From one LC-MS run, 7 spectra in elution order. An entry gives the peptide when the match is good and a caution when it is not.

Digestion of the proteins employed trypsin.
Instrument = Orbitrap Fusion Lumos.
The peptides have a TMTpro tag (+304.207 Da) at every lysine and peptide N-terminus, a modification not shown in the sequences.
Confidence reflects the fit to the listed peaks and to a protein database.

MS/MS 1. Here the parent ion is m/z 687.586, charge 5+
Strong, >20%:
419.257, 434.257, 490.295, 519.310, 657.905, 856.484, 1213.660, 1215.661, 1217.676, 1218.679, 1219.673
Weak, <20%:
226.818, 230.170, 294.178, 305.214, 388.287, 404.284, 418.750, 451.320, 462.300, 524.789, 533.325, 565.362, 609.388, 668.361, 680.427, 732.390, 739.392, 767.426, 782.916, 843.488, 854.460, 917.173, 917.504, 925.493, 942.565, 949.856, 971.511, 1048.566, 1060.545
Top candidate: NAPPPTKPVETQTQSTVPDKNDR isolated at M+1
Chance of being right: 0.85
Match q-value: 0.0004
Order not fixed by the main ion series: P5-K7, P8-Q12, S15-V17, P18-D19, K20-R23
Peak labels: {"b2": 490.295, "b7++": 657.905, "b1": 419.257, "y9++": 668.361, "y19+++ M+1": 917.504, "y11++": 782.916, "y6++": 524.789, "y10++": 732.390, "cleaved tag": 305.214, "y4++": 418.750, "a2": 462.300, "y6": 1048.566, "y19+++": 917.173}

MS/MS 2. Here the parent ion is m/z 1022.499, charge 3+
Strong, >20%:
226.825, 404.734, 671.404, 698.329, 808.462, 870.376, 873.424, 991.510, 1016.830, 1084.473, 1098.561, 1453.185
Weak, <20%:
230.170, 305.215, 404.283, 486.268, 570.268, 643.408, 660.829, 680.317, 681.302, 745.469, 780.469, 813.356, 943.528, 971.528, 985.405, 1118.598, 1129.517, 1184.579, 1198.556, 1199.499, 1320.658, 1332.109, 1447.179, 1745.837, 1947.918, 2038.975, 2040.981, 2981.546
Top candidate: VD[Dehydrated]GLHYFSDNKDVDGDQTYMR
Chance of being right: 0.85
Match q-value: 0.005
Order not fixed by the main ion series: D2-L4, S8-D9, N10-K11, T18-R21
Peak labels: {"y7": 870.376, "y5": 698.329, "y9": 1084.473, "b4": 671.404, "b5": 808.462, "precursor-NH3+++": 1016.830, "b12++": 991.510, "y12++": 873.424, "b14++": 1098.561, "b5++": 404.734, "b9": 1320.658, "b6": 971.528, "y8": 985.405, "a5": 780.469, "a4": 643.408, "y12": 1745.837, "y10": 1199.499, "y16++": 1129.517, "b7": 1118.598, "b16++": 1184.579, "y5-H2O": 680.317, "b1": 404.283, "b6++": 486.268, "y5-NH3": 681.302, "y6": 813.356, "y14": 1947.918, "a6": 943.528, "y4": 570.268, "cleaved tag": 305.215, "b9++": 660.829}

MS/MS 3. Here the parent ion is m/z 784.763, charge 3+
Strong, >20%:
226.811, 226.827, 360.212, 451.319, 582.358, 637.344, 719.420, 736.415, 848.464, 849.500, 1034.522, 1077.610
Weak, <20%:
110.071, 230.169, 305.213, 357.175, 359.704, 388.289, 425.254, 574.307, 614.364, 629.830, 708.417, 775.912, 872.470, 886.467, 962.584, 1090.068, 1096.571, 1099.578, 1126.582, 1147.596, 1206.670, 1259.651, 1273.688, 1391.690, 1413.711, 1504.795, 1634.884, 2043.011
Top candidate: SSGTVILDQLGEEHMK
Chance of being right: 0.99
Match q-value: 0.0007
Specificity: one end was not made by the enzyme
Order not fixed by the main ion series: S1-T4, G11-E12
Peak labels: {"b5": 736.415, "y2": 582.358, "b6": 849.500, "y1": 451.319, "y6": 1034.522, "b4": 637.344, "y3": 719.420, "y3++": 360.212, "b8": 1077.610, "y4": 848.464, "immonium H": 110.071, "b7": 962.584, "internal-LDQ": 357.175, "cleaved tag": 305.213, "y7": 1147.596, "y7++": 574.307, "y8-NH3++": 629.830, "a5": 708.417, "b12": 1504.795}

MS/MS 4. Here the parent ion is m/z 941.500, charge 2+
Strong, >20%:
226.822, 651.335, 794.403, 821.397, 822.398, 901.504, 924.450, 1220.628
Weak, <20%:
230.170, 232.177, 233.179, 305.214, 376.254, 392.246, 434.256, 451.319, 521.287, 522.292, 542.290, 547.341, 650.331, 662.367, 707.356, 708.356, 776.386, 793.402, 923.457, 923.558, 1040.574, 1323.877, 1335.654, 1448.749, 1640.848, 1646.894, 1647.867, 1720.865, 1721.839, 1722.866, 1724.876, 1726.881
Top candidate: EIN[Deamidated]GLIESMSQISR
Chance of being right: 0.45
Peak labels: {"y11": 1220.628, "b3": 662.367, "b1": 434.256, "y12": 1335.654, "y13": 1448.749, "cleaved tag": 305.214, "b2": 547.341}

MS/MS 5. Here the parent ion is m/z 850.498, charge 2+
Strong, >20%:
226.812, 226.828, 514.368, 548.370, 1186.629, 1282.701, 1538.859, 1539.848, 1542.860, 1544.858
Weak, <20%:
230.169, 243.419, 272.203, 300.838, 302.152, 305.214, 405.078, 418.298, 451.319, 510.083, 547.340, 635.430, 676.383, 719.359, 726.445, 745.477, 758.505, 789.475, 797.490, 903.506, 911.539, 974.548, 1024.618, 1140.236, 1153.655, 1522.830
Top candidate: LQ[Deamidated]ELNAPDIIIR
Chance of being right: 0.99
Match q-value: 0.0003
Protein: DNA-directed RNA polymerase subunit beta' (rpoC, Q6MJ10)
Order not fixed by the main ion series: P7-D8, I9-R12
Peak labels: {"y4": 514.368, "b8": 1186.629, "y11": 1282.701, "y10": 1153.655, "b1": 418.298, "y9": 1024.618, "b4": 789.475, "b6": 974.548, "b3": 676.383, "y6": 726.445, "b2": 547.340, "b5": 903.506, "y7": 797.490, "y8": 911.539, "cleaved tag": 305.214}

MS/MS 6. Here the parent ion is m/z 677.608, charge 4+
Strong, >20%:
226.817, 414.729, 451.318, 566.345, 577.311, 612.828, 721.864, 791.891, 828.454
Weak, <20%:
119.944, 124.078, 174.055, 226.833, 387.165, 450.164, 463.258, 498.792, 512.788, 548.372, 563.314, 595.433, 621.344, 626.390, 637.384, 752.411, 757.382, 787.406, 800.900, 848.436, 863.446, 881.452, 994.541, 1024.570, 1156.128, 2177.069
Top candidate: ALHSDPVEAW[Dioxidation]ASIIEDADK
Chance of being right: 0.90
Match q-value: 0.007
Order not fixed by the main ion series: A1-H3, S4-D5
Peak labels: {"b12-H2O++": 791.891, "b10++": 721.864, "b8++": 577.311, "y2": 566.345, "y1": 451.318, "b9++": 612.828, "b5++": 414.729, "b5": 828.454, "b11++": 757.382, "y3": 637.384, "y4": 752.411, "b7++": 512.788, "b13-H2O++": 848.436, "b12++": 800.900, "y5": 881.452, "b6++": 463.258, "y5-H2O": 863.446, "y6": 994.541, "b7": 1024.570, "b3": 626.390}

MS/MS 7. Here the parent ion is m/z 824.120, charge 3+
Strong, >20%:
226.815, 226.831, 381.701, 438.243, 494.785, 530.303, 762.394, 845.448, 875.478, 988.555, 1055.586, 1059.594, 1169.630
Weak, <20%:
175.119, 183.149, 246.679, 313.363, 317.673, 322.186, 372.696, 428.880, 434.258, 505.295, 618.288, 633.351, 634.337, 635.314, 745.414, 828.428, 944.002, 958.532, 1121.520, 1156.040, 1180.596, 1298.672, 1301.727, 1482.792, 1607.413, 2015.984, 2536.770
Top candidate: EAQ[Deamidated]QLLALENPLPLPAYER
Chance of being right: 0.75
Runners-up: EAQQ[Deamidated]LLALENPLPLPAYER (confidence 0.25)
The doubt is over which residue is modified.
Peak labels (first sequence): {"y7": 845.448, "b4": 762.394, "b5": 875.478, "y9": 1055.586, "y10": 1169.630, "b7": 1059.594, "b6": 988.555, "y5": 635.314, "y11": 1298.672, "y5-NH3": 618.288, "b3": 634.337, "b1": 434.258, "y8": 958.532, "b9": 1301.727, "y1": 175.119, "b2": 505.295, "y13": 1482.792, "y7-NH3": 828.428}